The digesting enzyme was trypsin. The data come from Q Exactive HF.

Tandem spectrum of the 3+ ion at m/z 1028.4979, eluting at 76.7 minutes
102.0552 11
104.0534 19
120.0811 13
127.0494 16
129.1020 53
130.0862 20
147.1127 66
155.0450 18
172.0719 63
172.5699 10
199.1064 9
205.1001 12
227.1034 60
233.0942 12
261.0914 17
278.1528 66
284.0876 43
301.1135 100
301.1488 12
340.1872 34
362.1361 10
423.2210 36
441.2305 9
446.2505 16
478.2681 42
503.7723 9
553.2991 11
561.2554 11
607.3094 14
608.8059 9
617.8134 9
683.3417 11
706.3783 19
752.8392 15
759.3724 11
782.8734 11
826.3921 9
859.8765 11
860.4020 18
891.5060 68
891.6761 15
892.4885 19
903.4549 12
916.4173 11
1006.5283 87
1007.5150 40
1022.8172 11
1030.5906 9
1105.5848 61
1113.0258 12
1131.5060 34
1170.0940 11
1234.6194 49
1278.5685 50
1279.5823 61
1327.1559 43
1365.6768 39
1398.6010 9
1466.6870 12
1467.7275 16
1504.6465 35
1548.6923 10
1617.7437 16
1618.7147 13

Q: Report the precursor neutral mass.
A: It comes to 3082.472 Da, via (m/z − 1.00728) × 3.

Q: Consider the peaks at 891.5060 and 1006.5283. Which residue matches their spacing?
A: A difference of 115.0223 is observed; it matches aspartate (D), residue mass 115.0269.

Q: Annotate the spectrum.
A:
102.06  Imm-E
104.05  Imm-M
120.08  Imm-F
129.10  y1-H2O
130.09  y1-NH3
147.11  y1
155.05  b2-NH3
172.07  b2
199.11  PE-CO internal
205.10  TM-CO internal
227.10  PE internal
233.09  TM internal
261.09  EM internal
278.15  y2
284.09  b3-NH3
301.11  b3
301.15  DGK internal
340.19  PEL internal
362.14  TME internal
441.23  PELT internal
446.25  y8++
478.27  y4
503.77  y9++
553.30  y10++
607.31  y5
608.81  y11-H2O++
617.81  y11++
683.34  y12++
706.38  y6
752.84  b13++
891.51  y8
903.45  y16++
916.42  b16-H2O++
1006.53  y9
1022.82  prec-NH3+++
1105.58  y10
1131.51  b10
1234.62  y11
1278.57  b11
1279.58  b11 isotope
1365.68  y12
1504.65  b13
1617.74  b14

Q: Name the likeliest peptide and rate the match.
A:
1. GNEMSEVLRDFPELTMEVDGKVESIMK, 99%

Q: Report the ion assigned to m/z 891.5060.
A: Assignment for m/z 891.5060: y8, i.e. the last 8 residues (GKVESIMK), charge 1+.

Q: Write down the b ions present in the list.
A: b2, b3, b10, b11, b13 and b14.

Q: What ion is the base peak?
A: What appears at m/z 301.1135 is b3, namely the first 3 residues (GNE), charge 1+.

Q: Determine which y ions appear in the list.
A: y1, y2, y4, y5, y6, y8, y9, y10, y11, y12 and y16.